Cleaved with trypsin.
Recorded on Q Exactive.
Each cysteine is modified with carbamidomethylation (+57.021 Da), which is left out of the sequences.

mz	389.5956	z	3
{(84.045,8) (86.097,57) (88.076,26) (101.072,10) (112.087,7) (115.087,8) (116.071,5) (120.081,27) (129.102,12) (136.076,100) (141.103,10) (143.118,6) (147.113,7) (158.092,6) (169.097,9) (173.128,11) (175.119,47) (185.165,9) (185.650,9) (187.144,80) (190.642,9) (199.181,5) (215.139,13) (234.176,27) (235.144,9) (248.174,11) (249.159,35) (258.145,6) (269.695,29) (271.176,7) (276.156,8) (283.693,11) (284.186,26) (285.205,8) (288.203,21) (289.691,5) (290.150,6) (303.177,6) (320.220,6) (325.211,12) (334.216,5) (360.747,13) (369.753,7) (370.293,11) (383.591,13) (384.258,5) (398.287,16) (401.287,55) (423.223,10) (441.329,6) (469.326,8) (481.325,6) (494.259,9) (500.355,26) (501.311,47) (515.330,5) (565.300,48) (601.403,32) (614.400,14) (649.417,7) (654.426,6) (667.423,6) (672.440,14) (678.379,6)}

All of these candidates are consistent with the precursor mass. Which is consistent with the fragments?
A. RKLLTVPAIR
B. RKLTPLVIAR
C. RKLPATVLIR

C fits best.

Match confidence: high
Marked peaks:
y1: 175.119
y2: 288.203
y3: 401.287
y4: 500.355
y5: 601.403
y6: 672.440
b2: 285.205
b3: 398.287
b4^2: 248.174
b5^2: 283.693
b6: 667.423
b6^2: 334.216
y1-NH3: 158.092
y2-NH3: 271.176
y3-NH3: 384.258
y6-H2O: 654.426
b3-H2O^2: 190.642
b6-H2O: 649.417
b6-H2O^2: 325.211
a3: 370.293
precursor-H2O^3: 383.591
imm L/I: 86.097
imm R-NH3: 112.087
Apparently also in the isolation window: TLAAFEK [z=2] - y1 147.113, b2 215.139, y2 276.156, y3 423.223, y4 494.259, y5 565.300, y6 678.379